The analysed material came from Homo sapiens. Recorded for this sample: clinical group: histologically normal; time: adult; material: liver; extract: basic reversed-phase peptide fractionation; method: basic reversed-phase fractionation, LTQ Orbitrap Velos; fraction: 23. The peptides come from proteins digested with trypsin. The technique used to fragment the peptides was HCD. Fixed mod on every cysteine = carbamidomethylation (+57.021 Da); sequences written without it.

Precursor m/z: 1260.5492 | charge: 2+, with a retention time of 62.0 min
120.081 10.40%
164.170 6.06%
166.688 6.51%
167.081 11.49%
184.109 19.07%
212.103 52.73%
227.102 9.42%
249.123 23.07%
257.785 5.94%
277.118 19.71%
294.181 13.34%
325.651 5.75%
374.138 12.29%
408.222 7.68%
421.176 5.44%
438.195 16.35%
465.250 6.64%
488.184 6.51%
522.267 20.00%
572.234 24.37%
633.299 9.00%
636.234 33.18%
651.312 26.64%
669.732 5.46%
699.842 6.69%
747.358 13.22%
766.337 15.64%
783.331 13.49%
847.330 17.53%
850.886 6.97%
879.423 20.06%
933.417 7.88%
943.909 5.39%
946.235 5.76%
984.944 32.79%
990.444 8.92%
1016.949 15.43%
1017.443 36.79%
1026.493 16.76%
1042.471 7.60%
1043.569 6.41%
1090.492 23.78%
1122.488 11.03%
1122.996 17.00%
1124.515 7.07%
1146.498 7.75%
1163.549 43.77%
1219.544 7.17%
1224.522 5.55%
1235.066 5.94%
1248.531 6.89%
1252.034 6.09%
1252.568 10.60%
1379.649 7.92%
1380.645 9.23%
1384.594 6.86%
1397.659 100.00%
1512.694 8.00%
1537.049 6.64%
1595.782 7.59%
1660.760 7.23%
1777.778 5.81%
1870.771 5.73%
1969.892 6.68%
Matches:
1. EFPNPEM(ox)FDPHHFLDEGGNFK | firm
PTMs: oxidation on M7
Molecular formula: C115H154N28O35S
Precursor mass error: -0.5 ppm
Matched intensity: 72%
Observed mass: 2519.084 Da
Matched peaks: 120.08 -> immonium F | 184.11 -> internal-PN-CO | 212.10 -> internal-PN | 227.10 -> internal-PE | 249.12 -> a(2) | 277.12 -> b(2) | 294.18 -> y(2) | 374.14 -> internal-PEM(ox) | 408.22 -> y(3) | 438.20 -> internal-PNPE | 465.25 -> y(4) | 488.18 -> internal-NPEM(ox) | 522.27 -> y(5) | 633.30 -> y(6)-H2O | 636.23 -> internal-PEM(ox)FD | 651.31 -> y(6) | 747.36 -> internal-PHHFLD | 766.34 -> y(7) | 879.42 -> y(8) | 984.94 -> y(17)-CH4SO(2+) | 1016.95 -> y(17)(2+) | 1017.44 -> y(17)(2+) M+1 | 1026.49 -> y(9) | 1090.49 -> y(19)-CH4SO(2+) | 1122.49 -> y(19)(2+) | 1123.00 -> y(19)(2+) M+1 | 1163.55 -> y(10) | 1252.03 -> p-NH3(2+) | 1379.65 -> y(12)-H2O | 1380.65 -> y(12)-NH3 | 1397.66 -> y(12) | 1512.69 -> y(13)